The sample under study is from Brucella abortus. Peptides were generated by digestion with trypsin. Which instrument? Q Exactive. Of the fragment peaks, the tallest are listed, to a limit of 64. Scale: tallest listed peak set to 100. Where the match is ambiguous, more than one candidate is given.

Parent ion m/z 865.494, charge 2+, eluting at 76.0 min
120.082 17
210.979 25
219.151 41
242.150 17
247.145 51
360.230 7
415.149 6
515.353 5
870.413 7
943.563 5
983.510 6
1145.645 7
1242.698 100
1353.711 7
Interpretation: FVLQPSDDLSLAALLK
Confidence: 0.90
Alternative assignments: none in contention
Theoretical neutral mass: 1728.9662 Da
Bonds covered: 5 of 15
Source protein: DNA 3'-5' helicase (BruAb1_2078, Q57AF7)
Position in protein: 638-653
Protein's organism: Brucella abortus
Observed mass: 1728.973 Da
Fragment annotation:
120.082 17 immonium F
210.979 25 ?
219.151 41 a2
242.150 17 LQ internal
247.145 51 b2
360.230 7 b3
415.149 6 PSDD internal
515.353 5 y5
870.413 7 ?
943.563 5 ?
983.510 6 ?
1145.645 7 y11
1242.698 100 y12
1353.711 7 ?